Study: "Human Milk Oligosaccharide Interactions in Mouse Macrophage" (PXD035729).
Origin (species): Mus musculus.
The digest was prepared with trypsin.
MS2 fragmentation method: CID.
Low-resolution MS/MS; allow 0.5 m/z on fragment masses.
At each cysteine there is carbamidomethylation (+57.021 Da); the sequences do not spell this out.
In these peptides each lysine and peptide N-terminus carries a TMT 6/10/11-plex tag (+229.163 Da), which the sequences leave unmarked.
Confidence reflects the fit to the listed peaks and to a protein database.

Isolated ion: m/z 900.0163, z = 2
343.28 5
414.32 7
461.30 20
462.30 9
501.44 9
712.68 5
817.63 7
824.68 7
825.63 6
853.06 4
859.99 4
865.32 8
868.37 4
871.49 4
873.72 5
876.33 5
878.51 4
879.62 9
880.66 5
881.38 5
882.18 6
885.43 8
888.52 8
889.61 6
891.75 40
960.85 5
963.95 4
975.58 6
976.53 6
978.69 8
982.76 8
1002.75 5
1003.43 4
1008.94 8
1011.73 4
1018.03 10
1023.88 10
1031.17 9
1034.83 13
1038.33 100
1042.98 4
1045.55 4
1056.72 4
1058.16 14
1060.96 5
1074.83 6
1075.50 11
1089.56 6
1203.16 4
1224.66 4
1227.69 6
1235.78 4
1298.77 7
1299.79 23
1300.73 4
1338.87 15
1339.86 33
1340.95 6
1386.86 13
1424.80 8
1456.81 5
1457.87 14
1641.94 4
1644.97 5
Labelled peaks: y(4) at 461.30, y(8) at 888.52, y(9) at 975.58, y(12) at 1298.77, y(14) at 1456.81, b(1) at 343.28, b(2) at 414.32, b(3) at 501.44, b(6) at 824.68, b(11) at 1338.87, y(8)-17 at 871.49, a(8) at 982.76
Best match: LASPLLSVNVDGTQR, probability 0.65